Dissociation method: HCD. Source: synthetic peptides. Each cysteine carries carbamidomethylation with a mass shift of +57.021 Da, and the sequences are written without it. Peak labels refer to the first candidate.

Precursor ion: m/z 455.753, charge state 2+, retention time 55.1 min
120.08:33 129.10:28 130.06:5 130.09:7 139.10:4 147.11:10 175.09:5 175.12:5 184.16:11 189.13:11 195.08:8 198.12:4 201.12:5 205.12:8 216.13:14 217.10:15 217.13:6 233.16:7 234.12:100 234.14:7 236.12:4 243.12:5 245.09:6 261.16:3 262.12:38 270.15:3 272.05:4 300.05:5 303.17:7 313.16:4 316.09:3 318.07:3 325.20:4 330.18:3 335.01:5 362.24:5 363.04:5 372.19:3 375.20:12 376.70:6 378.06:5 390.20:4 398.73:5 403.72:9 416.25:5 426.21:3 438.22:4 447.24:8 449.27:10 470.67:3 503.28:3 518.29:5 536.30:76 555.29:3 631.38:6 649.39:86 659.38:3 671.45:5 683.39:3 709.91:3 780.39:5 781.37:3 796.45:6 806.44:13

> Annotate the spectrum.
234.12 is a2, 649.39 is y6, 536.30 is y5, 262.12 is b2, 120.08 is imm F, 129.10 is y1-18, 216.13 is y2-18, 375.20 is b3, 147.11 is y1, 449.27 is y4, 447.24 is prec-17^2, 233.16 is int FI-28, 234.14 is y2, 130.09 is y1-17, 303.17 is int SSK, 631.38 is y6-18, 245.09 is b2-17, 796.45 is y7, 201.12 is int IS, 518.29 is y5-18, 362.24 is y3, 416.25 is int ISSK, 398.73 is y7^2, 325.20 is y6^2, 390.20 is int SSKS, 261.16 is int FI, 330.18 is b6-18^2

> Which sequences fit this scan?
NFISSKSK
Match confidence: 99%

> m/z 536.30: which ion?
The ion y5 gives the peak at m/z 536.30; it corresponds to the last 5 residues (SSKSK), charge 1+.

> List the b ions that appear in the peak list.
b2 and b3.